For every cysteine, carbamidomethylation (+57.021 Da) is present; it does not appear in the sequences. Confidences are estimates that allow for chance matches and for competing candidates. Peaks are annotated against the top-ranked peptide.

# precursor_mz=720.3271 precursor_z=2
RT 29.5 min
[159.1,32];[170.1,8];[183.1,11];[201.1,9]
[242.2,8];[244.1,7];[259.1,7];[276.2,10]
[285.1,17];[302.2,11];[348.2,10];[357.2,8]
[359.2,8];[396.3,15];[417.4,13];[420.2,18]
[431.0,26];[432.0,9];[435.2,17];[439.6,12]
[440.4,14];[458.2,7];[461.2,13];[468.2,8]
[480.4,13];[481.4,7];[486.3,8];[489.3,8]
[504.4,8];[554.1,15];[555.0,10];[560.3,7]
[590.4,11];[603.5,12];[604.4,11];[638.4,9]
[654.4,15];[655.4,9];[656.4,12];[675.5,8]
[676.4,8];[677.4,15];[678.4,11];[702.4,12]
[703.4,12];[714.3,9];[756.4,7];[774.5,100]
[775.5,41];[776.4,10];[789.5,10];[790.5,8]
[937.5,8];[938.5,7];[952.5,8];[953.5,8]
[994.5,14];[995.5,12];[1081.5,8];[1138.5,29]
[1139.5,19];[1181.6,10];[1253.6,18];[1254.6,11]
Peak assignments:
259.1  y2-NH3
276.2  y2
302.2  b2
359.2  b3
420.2  y4
590.4  y6
638.4  a6
677.4  y7
756.4  y8-H2O
774.5  y8
775.5  y8 13C
937.5  y9
994.5  y10
1081.5  y11
1138.5  y12
1139.5  y12 13C
1253.6  y13
1254.6  y13 13C
Suggested sequence: WDGSGYPSGLSGEK
P(correct): 99%
Modifications: none
Matched intensity: 40%
Backbone bonds with an ion: 10 of 13
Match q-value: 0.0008
Observed mass: 1438.640 Da
Residues whose order the peaks leave open: G9-L10, S11-G12, E13-K14

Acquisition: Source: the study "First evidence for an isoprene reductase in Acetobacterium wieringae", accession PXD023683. Conditions of this sample: organism: enrichment culture (Acetobacterium wieringae and Comamonas sp.); material: cells; medium: H2/bicarbonate minimal medium; treatment: isoprene; time: 10 days. enzyme=trypsin. Which instrument and fragmentation? Orbitrap Fusion Lumos and HCD. Low-resolution MS/MS; allow 0.5 m/z on fragment masses.